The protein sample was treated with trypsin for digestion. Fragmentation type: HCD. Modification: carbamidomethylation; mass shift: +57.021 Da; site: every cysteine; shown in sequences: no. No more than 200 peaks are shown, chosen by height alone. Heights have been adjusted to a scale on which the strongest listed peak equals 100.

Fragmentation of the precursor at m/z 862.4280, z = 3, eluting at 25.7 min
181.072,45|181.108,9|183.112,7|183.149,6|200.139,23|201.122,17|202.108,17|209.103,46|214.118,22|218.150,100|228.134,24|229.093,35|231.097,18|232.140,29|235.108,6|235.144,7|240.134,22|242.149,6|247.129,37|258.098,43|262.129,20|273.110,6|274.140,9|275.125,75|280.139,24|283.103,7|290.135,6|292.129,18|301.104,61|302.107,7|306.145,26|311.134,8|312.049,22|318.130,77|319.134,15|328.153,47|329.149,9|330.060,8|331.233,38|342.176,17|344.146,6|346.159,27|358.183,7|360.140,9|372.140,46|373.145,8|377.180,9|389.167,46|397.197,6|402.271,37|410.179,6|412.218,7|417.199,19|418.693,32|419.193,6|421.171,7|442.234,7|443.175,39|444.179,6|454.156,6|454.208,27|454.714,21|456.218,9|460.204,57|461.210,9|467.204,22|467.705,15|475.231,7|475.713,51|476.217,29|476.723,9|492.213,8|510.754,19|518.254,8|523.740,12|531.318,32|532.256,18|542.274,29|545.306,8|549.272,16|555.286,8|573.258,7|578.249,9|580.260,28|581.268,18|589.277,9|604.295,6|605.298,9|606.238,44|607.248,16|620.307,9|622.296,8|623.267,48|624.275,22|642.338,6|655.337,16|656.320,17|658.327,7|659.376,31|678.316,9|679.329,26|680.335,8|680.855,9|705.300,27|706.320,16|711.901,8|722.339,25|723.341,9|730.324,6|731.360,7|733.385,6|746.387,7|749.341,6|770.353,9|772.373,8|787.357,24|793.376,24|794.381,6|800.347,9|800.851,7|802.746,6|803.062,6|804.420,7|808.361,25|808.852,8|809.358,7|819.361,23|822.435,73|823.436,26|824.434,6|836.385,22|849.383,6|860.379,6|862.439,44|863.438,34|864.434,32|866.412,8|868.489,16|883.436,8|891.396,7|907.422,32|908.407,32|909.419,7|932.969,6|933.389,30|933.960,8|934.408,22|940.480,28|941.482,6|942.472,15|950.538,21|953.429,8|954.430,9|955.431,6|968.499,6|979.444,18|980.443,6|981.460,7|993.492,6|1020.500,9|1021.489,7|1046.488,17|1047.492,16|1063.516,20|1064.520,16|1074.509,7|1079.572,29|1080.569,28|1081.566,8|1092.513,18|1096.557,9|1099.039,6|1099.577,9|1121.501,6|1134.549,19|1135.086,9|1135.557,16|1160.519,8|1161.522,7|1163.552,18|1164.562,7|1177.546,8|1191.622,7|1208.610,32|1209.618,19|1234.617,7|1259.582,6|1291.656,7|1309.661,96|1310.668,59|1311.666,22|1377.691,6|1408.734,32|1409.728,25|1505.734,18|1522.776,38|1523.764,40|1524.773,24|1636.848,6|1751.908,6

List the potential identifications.
[Carbamyl]-HHAAYVNNLNVTEEKYQEALAK
How sure: secure, 99%
Competing matches: n/a

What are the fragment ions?
y2 at 218.150 | y11 at 1309.661 | b2 at 318.130 | y7 at 822.435 | y11 iso1 at 1310.668 | b4 at 460.204 | b8²⁺ at 475.713 | b5 at 623.267 | int(HA) at 209.103 | b3 at 389.167 | b1 at 181.072 | y13 at 1522.776 | y3 at 331.233 | y4 at 402.271 | int(NN) at 229.093 | y5 at 531.318 | y10 at 1208.610 | y12 at 1408.734 | b7²⁺ at 418.693 | y6 at 659.376 | b8-NH3 at 933.389 | y9 at 1079.572 | b8²⁺ iso1 at 476.217 | y9 iso1 at 1080.569 | int(AAY) at 306.145 | y7 iso1 at 823.436 | b6 at 722.339 | y12 iso1 at 1409.728 | int(HAA) at 280.139 | int(NL) at 228.134 | y2-H2O at 200.139 | b7-NH3 at 819.361 | int(VN) at 214.118 | b5 iso1 at 624.275 | b8-NH3²⁺ at 467.204 | b7 at 836.385 | y11 iso2 at 1311.666 | y8 at 950.538 | b9 at 1063.516 | y10 iso1 at 1209.618 | b9²⁺ at 532.256 | b18²⁺ at 1092.513 | y13-NH3 at 1505.734 | int(YQ) at 292.129 | int(TE) at 231.097 | int(NNL) at 342.176 | b9-NH3 at 1046.488 | y2-NH3 at 201.122 | b9-NH3 iso1 at 1047.492 | b9 iso1 at 1064.520 | y11²⁺ at 655.337 | b2 iso1 at 319.134 | b8-NH3²⁺ iso1 at 467.705 | b9-NH3²⁺ at 523.740 | b6 iso1 at 723.341 | int(NNLN) at 456.218 | int(TEE) at 360.140 | int(HA-CO) at 181.108 | b10²⁺ at 589.277 | int(YVN) at 377.180 | b4 iso1 at 461.210 | y9 iso2 at 1081.566 | b10-NH3 at 1160.519 | b10 at 1177.546 | y11-H2O at 1291.656 | int(YQE) at 421.171 | b10-NH3 iso1 at 1161.522 | y7-H2O at 804.420 | b11-NH3 at 1259.582 | y6-NH3 at 642.338 | b7²⁺ iso1 at 419.193 | b7-NH3²⁺ at 410.179 | y7 iso2 at 824.434 | a2 at 290.135 | int(AY) at 235.108